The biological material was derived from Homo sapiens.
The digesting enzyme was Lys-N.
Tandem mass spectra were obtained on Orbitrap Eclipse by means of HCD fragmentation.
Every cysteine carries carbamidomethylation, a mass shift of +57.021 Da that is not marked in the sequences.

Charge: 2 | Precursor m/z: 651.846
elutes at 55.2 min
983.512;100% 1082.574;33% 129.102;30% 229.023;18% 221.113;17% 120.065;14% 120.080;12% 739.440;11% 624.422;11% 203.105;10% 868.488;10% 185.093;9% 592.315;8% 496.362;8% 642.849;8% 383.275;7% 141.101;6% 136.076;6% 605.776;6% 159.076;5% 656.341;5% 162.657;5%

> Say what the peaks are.
| m/z | ion |
|---|---|
| 120.07 | y1 |
| 221.11 | y2 |
| 383.28 | b3 |
| 496.36 | b4 |
| 624.42 | b5 |
| 739.44 | b6 |
| 868.49 | b7 |
| 983.51 | b8 |
| 1082.57 | b9 |
| 592.32 | b10^2 |
| 203.11 | y2-H2O |
| 642.85 | prec-H2O^2 |

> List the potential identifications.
{"RIILQDEDVTT": "99%"}

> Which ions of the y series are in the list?
y1 and y2.

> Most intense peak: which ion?
At m/z 983.512 the ion is b8, which denotes the first 8 residues (RIILQDED), charge 1+.

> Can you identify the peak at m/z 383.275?
The ion b3 gives the peak at m/z 383.275; it corresponds to the first 3 residues (RII), charge 1+.

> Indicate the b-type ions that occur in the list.
b3, b4, b5, b6, b7, b8, b9 and b10.